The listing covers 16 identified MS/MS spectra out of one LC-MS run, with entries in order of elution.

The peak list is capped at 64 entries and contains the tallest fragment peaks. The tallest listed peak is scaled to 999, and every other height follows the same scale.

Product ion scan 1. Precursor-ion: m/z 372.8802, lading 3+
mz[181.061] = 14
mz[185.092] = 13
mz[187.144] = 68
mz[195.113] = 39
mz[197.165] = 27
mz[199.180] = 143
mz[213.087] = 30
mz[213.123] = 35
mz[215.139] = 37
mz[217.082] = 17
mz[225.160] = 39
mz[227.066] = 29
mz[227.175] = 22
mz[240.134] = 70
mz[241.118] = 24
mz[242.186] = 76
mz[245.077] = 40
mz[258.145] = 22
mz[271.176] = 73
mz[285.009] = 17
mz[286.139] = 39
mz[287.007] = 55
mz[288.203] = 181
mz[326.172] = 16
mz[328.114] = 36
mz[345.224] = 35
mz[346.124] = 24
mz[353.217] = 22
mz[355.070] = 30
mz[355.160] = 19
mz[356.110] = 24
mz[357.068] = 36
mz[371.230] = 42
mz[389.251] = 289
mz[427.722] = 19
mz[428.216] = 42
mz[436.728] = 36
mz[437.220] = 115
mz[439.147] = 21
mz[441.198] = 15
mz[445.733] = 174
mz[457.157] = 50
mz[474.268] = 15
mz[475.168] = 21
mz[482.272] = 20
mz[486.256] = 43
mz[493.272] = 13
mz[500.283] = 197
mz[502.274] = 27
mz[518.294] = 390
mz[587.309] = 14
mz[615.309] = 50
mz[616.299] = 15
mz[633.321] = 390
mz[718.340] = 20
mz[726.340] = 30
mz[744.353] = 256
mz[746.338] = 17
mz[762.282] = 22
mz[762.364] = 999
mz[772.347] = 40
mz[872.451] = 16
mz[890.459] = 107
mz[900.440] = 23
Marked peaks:
y2: 288.203
y3: 389.251
y4: 518.294
y5: 633.321
y6: 762.364
y7: 890.459
y7^2: 445.733
y8^2: 502.274
b2: 227.175
y2-NH3: 271.176
y4-H2O: 500.283
y5-H2O: 615.309
y5-NH3: 616.299
y6-H2O: 744.353
y7-H2O: 872.451
y7-H2O^2: 436.728
y7-NH3^2: 437.220
y8-H2O^2: 493.272
a2: 199.180
internal TL-CO: 187.144
internal TL: 215.139
internal ED-CO: 217.082
internal ED-H2O: 227.066
internal KE-H2O: 240.134
internal LK: 242.186
internal ED: 245.077
internal KE: 258.145
internal DET-H2O: 328.114
internal DET: 346.124
internal LKE-H2O: 353.217
internal LKE: 371.230
internal EDET: 475.168
internal LKED: 486.256
Best candidate: LLKEDETLR
Confidence: 99%

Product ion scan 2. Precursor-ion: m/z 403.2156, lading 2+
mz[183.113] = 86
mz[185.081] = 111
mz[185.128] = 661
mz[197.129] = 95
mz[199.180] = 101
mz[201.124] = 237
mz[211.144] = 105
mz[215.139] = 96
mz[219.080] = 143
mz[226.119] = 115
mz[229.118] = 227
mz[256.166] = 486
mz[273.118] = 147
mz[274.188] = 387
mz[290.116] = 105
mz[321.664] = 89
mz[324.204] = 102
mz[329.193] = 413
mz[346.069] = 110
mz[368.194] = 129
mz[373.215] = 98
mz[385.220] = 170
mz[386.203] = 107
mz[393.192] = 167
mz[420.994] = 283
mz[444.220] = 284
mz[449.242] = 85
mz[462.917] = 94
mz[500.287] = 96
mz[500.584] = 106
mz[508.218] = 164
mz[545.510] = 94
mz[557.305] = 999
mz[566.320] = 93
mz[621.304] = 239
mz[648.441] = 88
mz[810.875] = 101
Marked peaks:
y3: 393.192
y4: 508.218
y5: 621.304
b2: 185.128
y3-CH4SO: 329.193
y4-CH4SO: 444.220
y5-CH4SO: 557.305
Best candidate: AILDAM[Oxidation]R
Confidence: 95%

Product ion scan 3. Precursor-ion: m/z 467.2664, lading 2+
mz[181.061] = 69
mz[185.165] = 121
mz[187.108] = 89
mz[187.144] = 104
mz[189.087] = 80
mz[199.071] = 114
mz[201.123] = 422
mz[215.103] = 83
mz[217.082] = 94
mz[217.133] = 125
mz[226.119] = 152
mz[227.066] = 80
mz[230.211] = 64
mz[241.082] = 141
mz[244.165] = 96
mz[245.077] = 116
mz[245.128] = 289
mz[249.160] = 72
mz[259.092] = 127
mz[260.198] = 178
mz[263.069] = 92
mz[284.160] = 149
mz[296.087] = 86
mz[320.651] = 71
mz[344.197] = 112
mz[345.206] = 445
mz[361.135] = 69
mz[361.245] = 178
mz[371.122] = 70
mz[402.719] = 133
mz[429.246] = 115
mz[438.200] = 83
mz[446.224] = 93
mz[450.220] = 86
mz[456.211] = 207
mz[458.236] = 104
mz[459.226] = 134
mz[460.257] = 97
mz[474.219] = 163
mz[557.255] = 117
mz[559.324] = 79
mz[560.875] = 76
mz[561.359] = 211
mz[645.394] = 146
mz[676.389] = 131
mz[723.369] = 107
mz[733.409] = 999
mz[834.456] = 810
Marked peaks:
y2: 260.198
y3: 361.245
y5: 561.359
y6: 676.389
y7: 733.409
y8: 834.456
b2: 201.123
internal TGDS: 361.135
Best candidate: VTGDSLTIK
Confidence: 99%

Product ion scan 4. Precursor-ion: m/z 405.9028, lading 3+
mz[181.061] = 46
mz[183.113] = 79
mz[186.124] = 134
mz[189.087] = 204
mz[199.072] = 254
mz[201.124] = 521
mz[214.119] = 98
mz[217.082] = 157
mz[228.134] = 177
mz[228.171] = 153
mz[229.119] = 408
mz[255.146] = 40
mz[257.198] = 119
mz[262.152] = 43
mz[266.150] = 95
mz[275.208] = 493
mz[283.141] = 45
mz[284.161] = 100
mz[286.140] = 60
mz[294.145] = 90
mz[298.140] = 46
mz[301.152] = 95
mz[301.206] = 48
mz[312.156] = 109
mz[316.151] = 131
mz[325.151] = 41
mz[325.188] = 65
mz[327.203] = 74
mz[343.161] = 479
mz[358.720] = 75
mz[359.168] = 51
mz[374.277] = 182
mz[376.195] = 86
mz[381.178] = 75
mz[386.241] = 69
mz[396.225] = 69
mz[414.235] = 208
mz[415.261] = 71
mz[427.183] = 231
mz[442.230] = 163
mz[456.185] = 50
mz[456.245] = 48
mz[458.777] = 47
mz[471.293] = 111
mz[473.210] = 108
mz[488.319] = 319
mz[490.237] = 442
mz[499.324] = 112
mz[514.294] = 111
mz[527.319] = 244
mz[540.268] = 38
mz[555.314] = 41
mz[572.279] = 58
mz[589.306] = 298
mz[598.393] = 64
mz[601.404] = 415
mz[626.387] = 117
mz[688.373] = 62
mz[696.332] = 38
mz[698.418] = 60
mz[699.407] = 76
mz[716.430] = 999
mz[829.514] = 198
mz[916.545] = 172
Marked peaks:
y2: 275.208
y3: 374.277
y4: 488.319
y5: 601.404
y5^2: 301.206
y6: 716.430
y6^2: 358.720
y7: 829.514
y7^2: 415.261
y8: 916.545
y8^2: 458.777
y2-H2O: 257.198
y4-NH3: 471.293
y6-H2O: 698.418
y6-NH3: 699.407
y9-H2O^2: 514.294
internal VES-H2O: 298.140
internal VES: 316.151
internal LNV: 327.203
internal DLN: 343.161
internal DLNV: 442.230
internal IDLN: 456.245
Best candidate: AVESIDLNVKK
Confidence: 99%

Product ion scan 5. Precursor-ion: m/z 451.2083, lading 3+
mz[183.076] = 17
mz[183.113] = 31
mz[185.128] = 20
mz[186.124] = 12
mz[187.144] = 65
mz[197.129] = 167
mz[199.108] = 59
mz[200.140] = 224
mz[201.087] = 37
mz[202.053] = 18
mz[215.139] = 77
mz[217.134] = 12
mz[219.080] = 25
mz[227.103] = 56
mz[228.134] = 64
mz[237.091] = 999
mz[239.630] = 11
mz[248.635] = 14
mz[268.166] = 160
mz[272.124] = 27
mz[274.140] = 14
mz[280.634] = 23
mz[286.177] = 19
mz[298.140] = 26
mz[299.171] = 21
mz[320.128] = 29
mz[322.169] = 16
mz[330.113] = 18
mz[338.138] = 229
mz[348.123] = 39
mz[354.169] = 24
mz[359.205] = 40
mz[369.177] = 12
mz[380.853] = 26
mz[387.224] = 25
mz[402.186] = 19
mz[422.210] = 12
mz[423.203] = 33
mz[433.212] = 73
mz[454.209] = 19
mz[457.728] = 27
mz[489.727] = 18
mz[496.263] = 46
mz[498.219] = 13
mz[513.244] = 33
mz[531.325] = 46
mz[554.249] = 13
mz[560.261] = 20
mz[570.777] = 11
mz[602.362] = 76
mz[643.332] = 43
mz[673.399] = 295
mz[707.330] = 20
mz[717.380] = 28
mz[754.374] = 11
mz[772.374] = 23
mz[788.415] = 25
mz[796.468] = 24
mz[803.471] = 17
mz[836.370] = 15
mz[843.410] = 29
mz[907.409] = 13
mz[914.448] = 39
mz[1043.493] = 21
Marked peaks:
y3: 423.203
y4: 560.261
y4^2: 280.634
y5: 707.330
y5^2: 354.169
y6: 836.370
y7: 907.409
y7^2: 454.209
y8^2: 489.727
y9^2: 554.249
y10^3: 402.186
y3-CH4SO: 359.205
y4-CH4SO: 496.263
y4-CH4SO^2: 248.635
y4-NH3^2: 272.124
y5-CH4SO: 643.332
y5-CH4SO^2: 322.169
y6-CH4SO: 772.374
y7-CH4SO: 843.410
y7-CH4SO^2: 422.210
y8-CH4SO: 914.448
y8-CH4SO^2: 457.728
y9-CH4SO: 1043.493
a2: 217.134
Best candidate: FPEAAEFHTM[Oxidation]R
Confidence: 90%
Probable co-eluting peptide: NIAAGSLVR/2 at m/z 450.77, with b2 228.134, b3 299.171, y5 531.325, y6 602.362, y7 673.399

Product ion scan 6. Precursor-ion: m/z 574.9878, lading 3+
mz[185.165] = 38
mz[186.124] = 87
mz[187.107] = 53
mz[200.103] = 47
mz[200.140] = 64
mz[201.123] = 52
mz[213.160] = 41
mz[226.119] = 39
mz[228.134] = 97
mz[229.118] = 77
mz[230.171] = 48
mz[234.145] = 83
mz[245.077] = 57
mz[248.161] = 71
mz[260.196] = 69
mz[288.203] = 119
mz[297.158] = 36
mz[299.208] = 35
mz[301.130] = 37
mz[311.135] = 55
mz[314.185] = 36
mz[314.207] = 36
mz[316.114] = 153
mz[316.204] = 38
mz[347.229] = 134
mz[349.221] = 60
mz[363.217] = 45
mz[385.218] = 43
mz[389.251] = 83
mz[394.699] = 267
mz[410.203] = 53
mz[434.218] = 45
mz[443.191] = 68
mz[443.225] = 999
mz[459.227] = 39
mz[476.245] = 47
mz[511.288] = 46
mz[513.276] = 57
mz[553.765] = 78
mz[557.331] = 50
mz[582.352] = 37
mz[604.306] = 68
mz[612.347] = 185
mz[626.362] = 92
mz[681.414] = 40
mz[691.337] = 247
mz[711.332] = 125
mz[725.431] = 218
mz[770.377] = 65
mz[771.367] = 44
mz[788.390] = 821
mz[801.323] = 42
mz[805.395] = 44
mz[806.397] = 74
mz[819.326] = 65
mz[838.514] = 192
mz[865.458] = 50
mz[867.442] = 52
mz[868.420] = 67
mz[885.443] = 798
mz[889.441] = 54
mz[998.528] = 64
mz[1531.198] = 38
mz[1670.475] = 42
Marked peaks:
y4: 476.245
y5: 604.306
y6: 691.337
y7: 788.390
y7^2: 394.699
y8: 885.443
y8^2: 443.225
y9: 998.528
b2: 186.124
b3: 314.185
b4: 385.218
b5: 513.276
b6: 612.347
b7: 725.431
b7^2: 363.217
b8: 838.514
y7-H2O: 770.377
y7-NH3: 771.367
y8-NH3: 868.420
y8-H2O^2: 434.218
b3-NH3: 297.158
internal VL-CO: 185.165
internal SV: 187.107
internal QA: 200.103
internal QV-CO: 200.140
internal VL: 213.160
internal QV: 228.134
internal PPSQ: 410.203
Best candidate: GKQAQVLLPPSQSVDR
Confidence: 99%

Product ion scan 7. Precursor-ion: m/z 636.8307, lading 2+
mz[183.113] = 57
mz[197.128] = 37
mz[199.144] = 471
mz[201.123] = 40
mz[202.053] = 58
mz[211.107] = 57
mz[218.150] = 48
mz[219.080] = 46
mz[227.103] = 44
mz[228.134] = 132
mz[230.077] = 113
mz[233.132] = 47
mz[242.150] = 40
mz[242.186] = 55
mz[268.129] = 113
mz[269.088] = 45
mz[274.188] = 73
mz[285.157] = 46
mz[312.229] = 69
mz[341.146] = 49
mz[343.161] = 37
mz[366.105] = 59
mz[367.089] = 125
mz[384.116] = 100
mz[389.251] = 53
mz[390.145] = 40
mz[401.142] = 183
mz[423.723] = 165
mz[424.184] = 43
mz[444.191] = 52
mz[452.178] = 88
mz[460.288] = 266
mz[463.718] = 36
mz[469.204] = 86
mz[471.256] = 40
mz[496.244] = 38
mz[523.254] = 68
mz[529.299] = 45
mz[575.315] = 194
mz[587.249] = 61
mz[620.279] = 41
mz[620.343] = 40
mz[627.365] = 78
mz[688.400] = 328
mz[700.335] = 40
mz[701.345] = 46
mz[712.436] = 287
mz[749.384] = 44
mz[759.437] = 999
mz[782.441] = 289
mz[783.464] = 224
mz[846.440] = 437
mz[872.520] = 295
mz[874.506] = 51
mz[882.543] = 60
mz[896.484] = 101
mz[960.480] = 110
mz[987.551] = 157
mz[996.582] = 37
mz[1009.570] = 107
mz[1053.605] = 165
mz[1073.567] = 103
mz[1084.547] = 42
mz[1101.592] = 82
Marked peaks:
y3: 389.251
y4: 460.288
y5: 575.315
y6: 688.400
y7: 759.437
y8: 872.520
y9: 987.551
y10: 1101.592
b4: 401.142
b3-NH3: 269.088
b4-NH3: 384.116
internal NDI: 343.161
Best candidate: GNNDIALDATLR
Confidence: 99%
Probable co-eluting peptide: AM[Oxidation]GNVAPLVEVR/2 at m/z 636.34, with b2 219.080, y2 274.188, b4 390.145, y6 712.436, y8 882.543, y9 996.582, y10 1053.605

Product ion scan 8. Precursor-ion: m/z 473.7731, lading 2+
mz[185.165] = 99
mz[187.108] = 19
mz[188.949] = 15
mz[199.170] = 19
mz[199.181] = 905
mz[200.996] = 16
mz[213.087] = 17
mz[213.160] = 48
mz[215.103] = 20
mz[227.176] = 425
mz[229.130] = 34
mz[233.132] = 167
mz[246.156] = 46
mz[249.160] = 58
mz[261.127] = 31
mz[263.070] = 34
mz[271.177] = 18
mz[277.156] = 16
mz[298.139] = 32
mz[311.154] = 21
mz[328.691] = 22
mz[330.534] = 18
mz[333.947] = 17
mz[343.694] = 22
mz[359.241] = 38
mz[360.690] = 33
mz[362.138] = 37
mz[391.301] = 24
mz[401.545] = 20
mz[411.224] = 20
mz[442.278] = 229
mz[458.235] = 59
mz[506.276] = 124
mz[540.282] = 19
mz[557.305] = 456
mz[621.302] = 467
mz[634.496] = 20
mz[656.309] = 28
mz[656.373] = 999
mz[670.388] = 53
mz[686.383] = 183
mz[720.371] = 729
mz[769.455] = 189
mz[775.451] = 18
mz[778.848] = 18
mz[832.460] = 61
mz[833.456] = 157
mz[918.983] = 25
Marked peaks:
y2: 246.156
y3: 359.241
y4: 506.276
y5: 621.302
y5^2: 311.154
y6: 720.371
y6^2: 360.690
y7: 833.456
b2: 227.176
y2-NH3: 229.130
y4-CH4SO: 442.278
y5-CH4SO: 557.305
y6-CH4SO: 656.373
y6-CH4SO^2: 328.691
y7-CH4SO: 769.455
a2: 199.181
internal LV-CO: 185.165
internal VD-CO: 187.108
internal LV: 213.160
internal VD: 215.103
internal M[Oxidation]I-CO: 233.132
internal M[Oxidation]I: 261.127
internal DM[Oxidation]: 263.070
internal VDM[Oxidation]: 362.138
Best candidate: LLVDM[Oxidation]IAR
Confidence: 99%

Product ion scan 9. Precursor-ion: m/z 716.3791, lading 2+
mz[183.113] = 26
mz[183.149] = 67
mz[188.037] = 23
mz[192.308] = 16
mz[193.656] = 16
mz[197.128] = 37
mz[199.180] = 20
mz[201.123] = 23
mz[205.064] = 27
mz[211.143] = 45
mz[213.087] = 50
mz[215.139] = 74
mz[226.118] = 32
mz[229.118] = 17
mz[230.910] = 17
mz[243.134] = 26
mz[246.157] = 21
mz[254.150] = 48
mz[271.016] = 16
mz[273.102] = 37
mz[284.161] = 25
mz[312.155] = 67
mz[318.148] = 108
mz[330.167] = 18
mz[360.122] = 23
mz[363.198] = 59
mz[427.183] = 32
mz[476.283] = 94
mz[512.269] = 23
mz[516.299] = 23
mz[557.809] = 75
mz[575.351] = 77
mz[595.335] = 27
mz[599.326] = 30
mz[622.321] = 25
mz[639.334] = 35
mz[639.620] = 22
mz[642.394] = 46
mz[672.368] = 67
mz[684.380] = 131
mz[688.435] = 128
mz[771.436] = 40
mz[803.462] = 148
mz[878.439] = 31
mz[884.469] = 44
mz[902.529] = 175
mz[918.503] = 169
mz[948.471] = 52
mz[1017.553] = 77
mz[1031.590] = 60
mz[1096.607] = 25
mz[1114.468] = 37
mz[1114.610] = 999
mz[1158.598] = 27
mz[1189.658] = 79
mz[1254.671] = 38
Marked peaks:
y3: 363.198
y4: 476.283
y5: 575.351
y6: 688.435
y7: 803.462
y8: 902.529
y9: 1017.553
y10: 1114.610
y10^2: 557.809
b3: 318.148
y10-H2O: 1096.607
y11-H2O^2: 622.321
y12-CH4SO: 1254.671
b3-CH4SO: 254.150
prec-CH4SO^2: 684.380
internal LS-H2O: 183.113
internal LS: 201.123
internal GM[Oxidation]: 205.064
internal PD: 213.087
internal DL: 229.118
internal PDV: 312.155
internal M[Oxidation]PD: 360.122
internal PDVD: 427.183
internal PDVDLV: 639.334
Best candidate: IGM[Oxidation]PDVDLVLSTR
Confidence: 99%

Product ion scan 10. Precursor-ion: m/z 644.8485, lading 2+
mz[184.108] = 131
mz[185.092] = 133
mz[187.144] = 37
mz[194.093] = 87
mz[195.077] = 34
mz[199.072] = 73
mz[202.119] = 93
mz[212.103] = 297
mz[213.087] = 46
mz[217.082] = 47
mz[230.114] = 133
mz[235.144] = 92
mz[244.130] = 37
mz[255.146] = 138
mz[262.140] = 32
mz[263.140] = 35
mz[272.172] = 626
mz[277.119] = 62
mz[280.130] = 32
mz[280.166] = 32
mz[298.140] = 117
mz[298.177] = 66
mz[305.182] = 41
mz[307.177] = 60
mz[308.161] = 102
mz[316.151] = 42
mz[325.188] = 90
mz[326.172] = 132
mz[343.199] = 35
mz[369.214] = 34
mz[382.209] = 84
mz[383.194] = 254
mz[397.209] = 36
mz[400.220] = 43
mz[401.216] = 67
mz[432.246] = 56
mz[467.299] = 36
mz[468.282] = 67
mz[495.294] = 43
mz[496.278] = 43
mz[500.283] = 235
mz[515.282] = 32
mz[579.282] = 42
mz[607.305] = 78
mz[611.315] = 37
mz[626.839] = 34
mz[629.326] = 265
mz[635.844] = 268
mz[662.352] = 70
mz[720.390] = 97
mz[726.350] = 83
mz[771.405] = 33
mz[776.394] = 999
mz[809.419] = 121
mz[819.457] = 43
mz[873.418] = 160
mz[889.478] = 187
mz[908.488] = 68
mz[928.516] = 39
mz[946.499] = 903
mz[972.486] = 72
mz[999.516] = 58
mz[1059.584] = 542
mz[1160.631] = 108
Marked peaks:
y2: 272.172
y3: 401.216
y4: 500.283
y5: 629.326
y6: 776.394
y7: 889.478
y8: 946.499
y9: 1059.584
y10: 1160.631
b2: 230.114
b3: 343.199
b4: 400.220
y2-NH3: 255.146
y5-H2O: 611.315
b2-H2O: 212.103
b2-NH3: 213.087
b3-H2O: 325.188
b3-NH3: 326.172
b4-H2O: 382.209
b4-NH3: 383.194
b5-H2O: 495.294
b5-NH3: 496.278
b7-H2O: 771.405
b9-H2O: 999.516
a2: 202.119
prec-H2O^2: 635.844
internal FE: 277.119
Best candidate: QTIGIFEVEPR
Confidence: 99%
Probable co-eluting peptide: ESVVFFM[Oxidation]GIDK/2 at m/z 644.32, with b2 217.082, y2 262.140, b3 316.151, y4 432.246, y5 579.282, y6 726.350, y7 873.418, y8 972.486

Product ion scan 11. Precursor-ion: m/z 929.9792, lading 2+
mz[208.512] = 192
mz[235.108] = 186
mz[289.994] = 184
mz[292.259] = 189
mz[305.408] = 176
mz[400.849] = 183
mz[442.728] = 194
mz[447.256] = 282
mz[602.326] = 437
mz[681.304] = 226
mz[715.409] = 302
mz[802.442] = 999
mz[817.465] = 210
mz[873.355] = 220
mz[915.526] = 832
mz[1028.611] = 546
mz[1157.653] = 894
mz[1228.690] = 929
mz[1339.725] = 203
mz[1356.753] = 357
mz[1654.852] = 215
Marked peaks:
y6: 602.326
y7: 715.409
y8: 802.442
y9: 915.526
y10: 1028.611
y11: 1157.653
y12: 1228.690
y13: 1356.753
y13-NH3: 1339.725
Best candidate: TSADQQAELLSLGEAVAR
Confidence: 90%

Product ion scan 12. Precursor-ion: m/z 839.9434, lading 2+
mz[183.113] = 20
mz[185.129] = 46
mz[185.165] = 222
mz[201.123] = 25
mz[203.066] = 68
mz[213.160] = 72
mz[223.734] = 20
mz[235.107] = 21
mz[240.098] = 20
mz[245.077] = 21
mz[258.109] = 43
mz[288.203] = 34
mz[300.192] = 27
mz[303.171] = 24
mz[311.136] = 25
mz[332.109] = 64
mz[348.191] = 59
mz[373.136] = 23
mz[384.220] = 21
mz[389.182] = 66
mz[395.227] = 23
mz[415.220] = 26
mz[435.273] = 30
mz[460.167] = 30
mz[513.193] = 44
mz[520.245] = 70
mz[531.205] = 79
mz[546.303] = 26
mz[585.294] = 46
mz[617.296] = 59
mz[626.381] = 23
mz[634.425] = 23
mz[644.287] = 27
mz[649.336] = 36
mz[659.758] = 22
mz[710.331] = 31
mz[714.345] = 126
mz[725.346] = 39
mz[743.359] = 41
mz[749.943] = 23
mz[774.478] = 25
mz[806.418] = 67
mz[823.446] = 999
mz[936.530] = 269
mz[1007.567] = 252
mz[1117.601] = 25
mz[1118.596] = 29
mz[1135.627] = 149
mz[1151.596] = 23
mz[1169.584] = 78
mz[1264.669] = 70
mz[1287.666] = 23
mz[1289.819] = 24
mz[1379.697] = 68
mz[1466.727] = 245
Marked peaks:
y2: 288.203
y3: 435.273
y6: 823.446
y7: 936.530
y8: 1007.567
y9: 1135.627
y10: 1264.669
y11: 1379.697
y12: 1466.727
b2: 213.160
b3: 300.192
b4: 415.220
b7: 743.359
y4-NH3: 546.303
y6-NH3: 806.418
y9-NH3: 1118.596
b7-H2O: 725.346
a2: 185.165
internal IS-H2O: 183.113
internal AI: 185.129
internal IS: 201.123
internal SD: 203.066
internal EQ-H2O: 240.098
internal DE: 245.077
internal EQ: 258.109
internal SDE: 332.109
internal DEQ: 373.136
internal PYQ: 389.182
internal SDEQ: 460.167
internal PYQFL: 649.336
Best candidate: VISDEQAIPYQFLR
Confidence: 99%

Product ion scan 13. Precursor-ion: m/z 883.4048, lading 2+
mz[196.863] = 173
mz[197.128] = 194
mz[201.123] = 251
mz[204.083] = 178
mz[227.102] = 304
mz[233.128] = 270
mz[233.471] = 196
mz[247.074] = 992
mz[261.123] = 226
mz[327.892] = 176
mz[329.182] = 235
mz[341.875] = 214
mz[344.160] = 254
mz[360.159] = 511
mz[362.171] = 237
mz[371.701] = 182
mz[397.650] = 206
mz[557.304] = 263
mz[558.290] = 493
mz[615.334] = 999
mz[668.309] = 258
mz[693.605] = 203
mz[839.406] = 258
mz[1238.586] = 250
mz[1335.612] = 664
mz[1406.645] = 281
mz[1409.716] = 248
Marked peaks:
y5: 615.334
y11: 1335.612
y11^2: 668.309
y12: 1406.645
b2: 247.074
b3: 360.159
internal PE: 227.102
Best candidate: MDIAPEDFTMPELEK
Confidence: 90%

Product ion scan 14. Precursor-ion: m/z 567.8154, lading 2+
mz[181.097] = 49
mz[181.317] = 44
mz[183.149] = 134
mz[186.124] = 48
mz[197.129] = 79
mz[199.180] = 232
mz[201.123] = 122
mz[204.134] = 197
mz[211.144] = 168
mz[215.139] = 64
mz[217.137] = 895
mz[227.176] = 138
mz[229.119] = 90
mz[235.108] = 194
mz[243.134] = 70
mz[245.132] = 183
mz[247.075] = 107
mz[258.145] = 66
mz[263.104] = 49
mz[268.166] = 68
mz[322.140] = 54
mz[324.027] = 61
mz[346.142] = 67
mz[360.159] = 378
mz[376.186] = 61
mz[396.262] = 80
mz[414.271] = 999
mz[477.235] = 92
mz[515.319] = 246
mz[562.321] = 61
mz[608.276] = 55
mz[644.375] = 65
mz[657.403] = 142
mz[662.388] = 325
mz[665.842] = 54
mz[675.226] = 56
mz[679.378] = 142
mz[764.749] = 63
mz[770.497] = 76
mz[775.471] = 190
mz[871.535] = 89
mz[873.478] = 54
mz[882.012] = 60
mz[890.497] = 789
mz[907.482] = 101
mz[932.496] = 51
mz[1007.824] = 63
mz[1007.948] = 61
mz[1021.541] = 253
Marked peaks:
y2: 204.134
y4: 414.271
y5: 515.319
y6: 662.388
y7: 775.471
y8: 890.497
y9: 1021.541
b2: 245.132
b3: 360.159
y2-H2O: 186.124
y4-H2O: 396.262
y6-H2O: 644.375
y8-NH3: 873.478
a2: 217.137
internal PI-CO: 183.149
internal DI-CO: 201.123
internal PI: 211.144
internal DI: 229.119
internal MD: 247.075
internal PIG: 268.166
internal DIF: 376.186
internal DIFT: 477.235
Best candidate: IMDIFTPIGK
Confidence: 99%

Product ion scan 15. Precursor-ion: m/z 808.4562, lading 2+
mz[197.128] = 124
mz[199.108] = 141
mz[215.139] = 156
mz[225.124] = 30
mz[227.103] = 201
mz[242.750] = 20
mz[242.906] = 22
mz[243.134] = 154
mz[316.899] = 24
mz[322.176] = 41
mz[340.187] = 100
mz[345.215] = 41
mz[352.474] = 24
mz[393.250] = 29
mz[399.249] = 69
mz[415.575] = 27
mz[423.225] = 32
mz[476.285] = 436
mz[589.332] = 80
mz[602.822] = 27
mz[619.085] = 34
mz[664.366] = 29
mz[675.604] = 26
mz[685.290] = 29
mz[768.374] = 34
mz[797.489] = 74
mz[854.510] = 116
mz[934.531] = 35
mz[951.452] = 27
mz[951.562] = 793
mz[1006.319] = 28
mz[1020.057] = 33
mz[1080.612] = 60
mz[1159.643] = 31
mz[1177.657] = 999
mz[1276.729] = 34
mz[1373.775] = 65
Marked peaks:
y7: 797.489
y7^2: 399.249
y8: 854.510
y9: 951.562
y9^2: 476.285
y10: 1080.612
y11: 1177.657
y11^2: 589.332
y12: 1276.729
y13: 1373.775
b2: 243.134
b3: 340.187
y9-NH3: 934.531
y11-H2O: 1159.643
b2-H2O: 225.124
b3-H2O: 322.176
a2: 215.139
internal PV: 197.128
internal PE-CO: 199.108
internal PE: 227.103
internal PVPE: 423.225
Best candidate: ELPVPEPGPGEILLR
Confidence: 99%

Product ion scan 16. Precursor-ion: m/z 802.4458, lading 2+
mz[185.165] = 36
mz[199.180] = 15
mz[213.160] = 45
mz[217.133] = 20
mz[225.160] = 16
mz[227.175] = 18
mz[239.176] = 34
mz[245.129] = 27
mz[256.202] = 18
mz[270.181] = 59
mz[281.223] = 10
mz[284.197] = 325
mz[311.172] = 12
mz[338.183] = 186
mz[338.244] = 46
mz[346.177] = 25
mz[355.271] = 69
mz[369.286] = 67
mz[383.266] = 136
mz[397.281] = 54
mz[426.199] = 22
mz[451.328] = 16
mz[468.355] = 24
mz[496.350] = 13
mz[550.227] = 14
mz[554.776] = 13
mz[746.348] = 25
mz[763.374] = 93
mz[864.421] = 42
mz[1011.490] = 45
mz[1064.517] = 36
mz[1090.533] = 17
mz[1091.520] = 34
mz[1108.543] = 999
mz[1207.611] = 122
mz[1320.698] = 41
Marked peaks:
y2: 338.183
y6: 763.374
y7: 864.421
y8: 1011.490
y9: 1108.543
y9^2: 554.776
y10: 1207.611
y11: 1320.698
b3: 284.197
b4: 397.281
b5: 496.350
y4-NH3: 550.227
y6-NH3: 746.348
y9-H2O: 1090.533
y9-NH3: 1091.520
a3: 256.202
a4: 369.286
a5: 468.355
internal IV-CO: 185.165
internal II-CO: 199.180
internal IV: 213.160
internal PF-CO: 217.133
internal II: 227.175
internal PF: 245.129
internal PVN: 311.172
internal PFT: 346.177
internal GIIV: 383.266
internal PVND: 426.199
Best candidate: IGIIVPFTPVNDYR
Confidence: 99%

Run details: The sample under study is from Chlorobaculum tepidum TLS. Experimental condition: material: extracellular sulfur globules; time: 40 hours post incubation. Enzyme: trypsin. The data were collected using HCD fragmentation.